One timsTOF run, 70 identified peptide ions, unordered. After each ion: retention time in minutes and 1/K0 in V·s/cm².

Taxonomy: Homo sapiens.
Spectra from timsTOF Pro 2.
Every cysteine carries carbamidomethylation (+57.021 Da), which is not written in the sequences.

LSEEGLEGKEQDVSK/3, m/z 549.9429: 38.4 min, 1/K0 0.855
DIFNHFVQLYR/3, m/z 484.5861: 80.3 min, 1/K0 0.810
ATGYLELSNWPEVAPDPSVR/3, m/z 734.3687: 86.8 min, 1/K0 1.001
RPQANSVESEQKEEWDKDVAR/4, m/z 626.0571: 37.1 min, 1/K0 0.918
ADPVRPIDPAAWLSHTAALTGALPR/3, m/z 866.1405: 92.6 min, 1/K0 1.079
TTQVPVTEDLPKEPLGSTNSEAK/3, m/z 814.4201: 61.2 min, 1/K0 1.001
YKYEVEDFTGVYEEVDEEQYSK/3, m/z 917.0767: 76.9 min, 1/K0 1.023
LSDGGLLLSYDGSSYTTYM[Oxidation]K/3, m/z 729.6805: 76.9 min, 1/K0 1.004
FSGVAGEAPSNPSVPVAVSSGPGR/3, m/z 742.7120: 64.4 min, 1/K0 1.060
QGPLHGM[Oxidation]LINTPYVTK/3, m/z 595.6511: 58.3 min, 1/K0 0.899
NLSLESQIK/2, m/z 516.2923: 52.3 min, 1/K0 0.904
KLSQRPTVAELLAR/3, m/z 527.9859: 53.4 min, 1/K0 0.841
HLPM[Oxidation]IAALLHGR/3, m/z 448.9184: 60.5 min, 1/K0 0.801
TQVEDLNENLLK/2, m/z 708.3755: 61.8 min, 1/K0 1.025
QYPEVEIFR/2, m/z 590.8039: 67.7 min, 1/K0 0.937
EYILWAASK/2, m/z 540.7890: 65.9 min, 1/K0 0.901
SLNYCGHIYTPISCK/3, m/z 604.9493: 57.5 min, 1/K0 0.865
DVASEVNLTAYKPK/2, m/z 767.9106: 59.0 min, 1/K0 1.107
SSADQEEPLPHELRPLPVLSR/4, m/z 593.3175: 68.7 min, 1/K0 0.921
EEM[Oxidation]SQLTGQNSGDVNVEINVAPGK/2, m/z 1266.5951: 63.2 min, 1/K0 1.301
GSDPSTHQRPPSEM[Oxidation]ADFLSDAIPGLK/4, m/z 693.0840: 72.4 min, 1/K0 0.881
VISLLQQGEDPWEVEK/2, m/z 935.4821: 82.0 min, 1/K0 1.152
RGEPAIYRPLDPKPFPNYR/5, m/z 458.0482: 57.3 min, 1/K0 0.852
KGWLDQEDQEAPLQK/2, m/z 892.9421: 55.8 min, 1/K0 1.130
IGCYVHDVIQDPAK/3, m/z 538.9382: 53.9 min, 1/K0 0.867
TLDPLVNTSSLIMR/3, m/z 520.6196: 84.4 min, 1/K0 0.885
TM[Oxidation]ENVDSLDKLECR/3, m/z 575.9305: 50.5 min, 1/K0 0.890
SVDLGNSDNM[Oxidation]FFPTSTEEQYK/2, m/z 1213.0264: 72.4 min, 1/K0 1.270
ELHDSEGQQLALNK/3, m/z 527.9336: 40.2 min, 1/K0 0.812
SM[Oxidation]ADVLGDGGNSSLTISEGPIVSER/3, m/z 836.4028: 75.5 min, 1/K0 1.047
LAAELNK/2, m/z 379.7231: 36.8 min, 1/K0 0.738
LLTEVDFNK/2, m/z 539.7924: 59.6 min, 1/K0 0.889
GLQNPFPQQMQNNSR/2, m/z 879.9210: 57.7 min, 1/K0 1.098
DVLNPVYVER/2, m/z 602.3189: 62.0 min, 1/K0 0.949
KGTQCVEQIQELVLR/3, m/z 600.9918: 67.6 min, 1/K0 0.884
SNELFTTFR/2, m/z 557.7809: 63.6 min, 1/K0 0.894
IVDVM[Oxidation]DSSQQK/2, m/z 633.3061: 33.9 min, 1/K0 0.952
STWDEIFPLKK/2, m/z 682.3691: 73.8 min, 1/K0 0.986
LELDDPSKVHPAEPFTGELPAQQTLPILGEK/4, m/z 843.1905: 86.7 min, 1/K0 0.968
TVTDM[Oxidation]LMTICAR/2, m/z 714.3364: 65.3 min, 1/K0 1.007
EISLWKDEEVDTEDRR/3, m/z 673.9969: 56.3 min, 1/K0 0.958
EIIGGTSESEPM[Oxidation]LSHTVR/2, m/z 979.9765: 51.7 min, 1/K0 1.168
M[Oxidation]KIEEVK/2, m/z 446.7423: 68.7 min, 1/K0 0.839
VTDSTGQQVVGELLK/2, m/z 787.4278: 70.4 min, 1/K0 1.078
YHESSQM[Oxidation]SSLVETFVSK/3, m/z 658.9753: 59.6 min, 1/K0 0.873
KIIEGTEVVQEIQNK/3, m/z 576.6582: 57.7 min, 1/K0 0.895
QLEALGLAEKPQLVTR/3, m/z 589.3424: 66.4 min, 1/K0 0.947
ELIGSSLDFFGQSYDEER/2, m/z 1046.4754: 89.3 min, 1/K0 1.198
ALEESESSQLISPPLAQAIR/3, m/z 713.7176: 79.6 min, 1/K0 0.992
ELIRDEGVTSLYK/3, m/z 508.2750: 58.3 min, 1/K0 0.782
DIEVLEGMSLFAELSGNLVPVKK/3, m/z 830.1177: 105.5 min, 1/K0 1.098
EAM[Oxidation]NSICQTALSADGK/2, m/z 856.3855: 48.4 min, 1/K0 1.092
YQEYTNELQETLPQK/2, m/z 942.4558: 61.0 min, 1/K0 1.155
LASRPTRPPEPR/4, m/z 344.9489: 26.5 min, 1/K0 0.737
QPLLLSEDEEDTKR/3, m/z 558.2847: 49.5 min, 1/K0 0.887
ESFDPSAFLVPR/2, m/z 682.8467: 84.2 min, 1/K0 0.974
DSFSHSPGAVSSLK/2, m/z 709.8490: 43.4 min, 1/K0 1.029
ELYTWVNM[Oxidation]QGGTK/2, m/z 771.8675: 58.9 min, 1/K0 1.045
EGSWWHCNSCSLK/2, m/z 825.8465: 50.5 min, 1/K0 1.072
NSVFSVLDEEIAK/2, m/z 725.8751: 83.4 min, 1/K0 1.034
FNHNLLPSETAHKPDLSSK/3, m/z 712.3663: 45.7 min, 1/K0 0.934
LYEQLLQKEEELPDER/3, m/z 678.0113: 67.8 min, 1/K0 0.956
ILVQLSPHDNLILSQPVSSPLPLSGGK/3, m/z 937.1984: 89.6 min, 1/K0 1.047
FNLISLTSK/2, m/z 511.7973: 72.1 min, 1/K0 0.877
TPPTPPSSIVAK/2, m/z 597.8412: 47.4 min, 1/K0 0.942
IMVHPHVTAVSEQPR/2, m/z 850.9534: 39.9 min, 1/K0 1.132
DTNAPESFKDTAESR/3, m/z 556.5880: 38.3 min, 1/K0 0.863
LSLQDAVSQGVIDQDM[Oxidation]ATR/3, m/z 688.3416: 73.3 min, 1/K0 0.949
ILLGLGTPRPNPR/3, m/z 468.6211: 57.4 min, 1/K0 0.862
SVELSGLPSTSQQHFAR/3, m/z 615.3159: 56.7 min, 1/K0 0.924